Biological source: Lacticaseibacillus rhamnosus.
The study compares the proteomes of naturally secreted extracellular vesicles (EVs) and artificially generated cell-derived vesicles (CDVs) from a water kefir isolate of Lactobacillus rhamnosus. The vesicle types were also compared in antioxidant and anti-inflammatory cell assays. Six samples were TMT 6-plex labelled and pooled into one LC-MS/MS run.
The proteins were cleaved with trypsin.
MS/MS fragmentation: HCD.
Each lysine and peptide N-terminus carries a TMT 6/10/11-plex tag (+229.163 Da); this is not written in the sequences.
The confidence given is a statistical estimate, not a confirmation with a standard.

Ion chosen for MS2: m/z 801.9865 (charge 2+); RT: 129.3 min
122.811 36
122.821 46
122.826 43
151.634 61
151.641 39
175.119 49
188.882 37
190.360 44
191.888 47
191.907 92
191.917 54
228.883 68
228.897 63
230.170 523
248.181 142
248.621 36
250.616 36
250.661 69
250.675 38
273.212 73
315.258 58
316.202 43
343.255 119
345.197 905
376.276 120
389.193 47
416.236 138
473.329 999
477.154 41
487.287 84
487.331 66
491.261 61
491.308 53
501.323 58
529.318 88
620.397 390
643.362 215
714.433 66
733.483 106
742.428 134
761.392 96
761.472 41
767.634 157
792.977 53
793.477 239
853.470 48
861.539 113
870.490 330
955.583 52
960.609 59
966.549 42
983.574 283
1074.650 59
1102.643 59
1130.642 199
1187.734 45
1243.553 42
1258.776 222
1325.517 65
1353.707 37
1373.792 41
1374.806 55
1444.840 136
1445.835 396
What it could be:
* N(deam)ALNVQIFPK (confidence 99%)
Calculated mass: 1601.9547 Da
Precursor mass error: +2.4 ppm
Share of listed intensity explained: 67%
Backbone bonds with an ion: 9 of 9
Protein: Pyruvate kinase (pyk, A0A7Y7UHL5)
Location: 214-223
Protein's organism: Lacticaseibacillus rhamnosus
Neutral mass: 1601.958 Da
Order taken from the database: none
Fragment matches: 473.329 = y2, 345.197 = b1, 230.170 = whole tag, 620.397 = y3, 870.490 = b6, 983.574 = b7, 793.477 = p-NH3^2, 1258.776 = y9, 643.362 = b4, 1130.642 = b8, 416.236 = b2, 742.428 = b5, 376.276 = y1, 861.539 = y5, 733.483 = y4, 529.318 = b3, 714.433 = a5, 1074.650 = y7, 1102.643 = a8, 960.609 = y6, 501.323 = a3, 792.977 = p-H2O^2, 955.583 = a7, 853.470 = b6-NH3, 1187.734 = y8, 966.549 = b7-NH3